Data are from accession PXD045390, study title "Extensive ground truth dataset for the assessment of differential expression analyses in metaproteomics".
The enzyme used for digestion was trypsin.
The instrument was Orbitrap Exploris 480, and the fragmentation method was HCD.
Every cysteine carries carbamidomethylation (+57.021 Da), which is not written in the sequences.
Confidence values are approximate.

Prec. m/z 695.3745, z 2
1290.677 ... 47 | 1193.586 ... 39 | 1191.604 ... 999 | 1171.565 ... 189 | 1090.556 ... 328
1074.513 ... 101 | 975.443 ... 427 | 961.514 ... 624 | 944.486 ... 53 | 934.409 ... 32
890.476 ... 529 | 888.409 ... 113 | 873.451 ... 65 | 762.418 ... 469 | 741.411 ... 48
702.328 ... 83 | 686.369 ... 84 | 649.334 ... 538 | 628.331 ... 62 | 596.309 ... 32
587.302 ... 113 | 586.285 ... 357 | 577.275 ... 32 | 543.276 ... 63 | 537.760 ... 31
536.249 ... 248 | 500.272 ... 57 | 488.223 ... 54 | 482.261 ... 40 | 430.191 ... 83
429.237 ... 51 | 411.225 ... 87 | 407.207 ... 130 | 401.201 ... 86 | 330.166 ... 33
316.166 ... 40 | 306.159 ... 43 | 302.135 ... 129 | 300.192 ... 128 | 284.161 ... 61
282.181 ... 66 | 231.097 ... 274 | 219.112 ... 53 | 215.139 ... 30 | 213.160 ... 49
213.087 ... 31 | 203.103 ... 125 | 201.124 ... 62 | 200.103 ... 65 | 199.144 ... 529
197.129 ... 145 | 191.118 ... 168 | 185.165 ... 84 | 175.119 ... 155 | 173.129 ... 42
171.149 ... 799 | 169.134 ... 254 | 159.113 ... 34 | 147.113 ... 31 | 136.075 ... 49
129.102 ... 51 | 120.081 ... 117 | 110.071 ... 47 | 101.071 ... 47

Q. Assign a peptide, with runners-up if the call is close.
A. VVTEAQIIETMR (firm)

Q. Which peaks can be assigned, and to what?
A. 1191.604 is y10; 171.149 is a2; 961.514 is y8; 649.334 is y5; 890.476 is y7; 199.144 is b2; 762.418 is y6; 1090.556 is y9; 231.097 is int(TE); 536.249 is y4; 175.119 is y1; 407.207 is y3; 302.135 is int(TEA); 300.192 is b3; 203.103 is int(TE-CO); 587.302 is y10-H2O^2; 411.225 is b4-H2O; 401.201 is int(VTEA); 686.369 is p-H2O^2; 430.191 is int(TEAQ); 282.181 is b3-H2O; 873.451 is y7-NH3; 200.103 is int(AQ); 201.124 is int(VT); 628.331 is b6; 500.272 is b5; 944.486 is y8-NH3; 429.237 is b4; 741.411 is b7; 101.071 is immonium Q; 1290.677 is y11; 306.159 is y2; 173.129 is int(VT-CO); 482.261 is b5-H2O; 330.166 is int(VTE); 596.309 is y10^2; 213.087 is int(TE-H2O)
Likely also present: AFPVSWDQFHR, charge 2, m/z 695.34; its peaks: 219.112 is b2; 316.166 is b3; 702.328 is y5; 888.409 is y6; 975.443 is y7; 1074.513 is y8; 1171.565 is y9